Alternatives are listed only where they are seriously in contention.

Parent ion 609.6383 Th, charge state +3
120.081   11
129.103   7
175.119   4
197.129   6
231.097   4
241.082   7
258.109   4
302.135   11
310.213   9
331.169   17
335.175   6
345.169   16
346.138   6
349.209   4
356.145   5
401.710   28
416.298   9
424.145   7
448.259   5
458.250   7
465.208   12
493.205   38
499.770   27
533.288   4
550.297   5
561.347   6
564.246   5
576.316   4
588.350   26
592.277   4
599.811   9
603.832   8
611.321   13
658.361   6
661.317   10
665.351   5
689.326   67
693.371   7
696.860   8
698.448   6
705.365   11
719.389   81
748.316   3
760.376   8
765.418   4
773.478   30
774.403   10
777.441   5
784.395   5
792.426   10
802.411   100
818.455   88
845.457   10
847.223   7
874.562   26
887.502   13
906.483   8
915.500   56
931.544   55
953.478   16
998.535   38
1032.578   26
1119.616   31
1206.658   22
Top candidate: ESFAGESSTLVMGDIKR, 99%
Molecular formula: C77H127N21O28S
Monoisotopic mass: 1825.8880 Da
Precursor error: +2.8 ppm
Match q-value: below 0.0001
Protein match: Formate/nitrite transporter protein (BN1205_038715, A0A0F7UUK6)
Position in protein: 317-333
Taxon: Toxoplasma gondii
Observed mass: 1825.893 Da
Fragment assignments:
mz,ion
120.081,imm F
175.119,y1+
258.109,internal-AGE
346.138,b3-H2O+
416.298,y3+
588.350,y5+
603.832,y11++
696.860,y13++
719.389,y6+
818.455,y7+
931.544,y8+
1032.578,y9+
1119.616,y10+
1206.658,y11+

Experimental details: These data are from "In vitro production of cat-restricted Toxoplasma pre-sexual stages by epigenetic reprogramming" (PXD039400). The study's record names Homo sapiens and Toxoplasma gondii RH. Sample details: strain: RH AP2XII-1 mAID / AP2XI-2 mAID; material: infected human foreskin fibroblast cells; genotype: AP2XII-1 and AP2XI-2 conditional double knockdown (auxin-inducible degron); treatment: indole-3-acetic acid (AP2 depletion); time: 48 h; medium: DMEM with 10% fetal bovine serum. Digestion of the proteins employed trypsin. The experiment used Q Exactive HF as its mass spectrometer.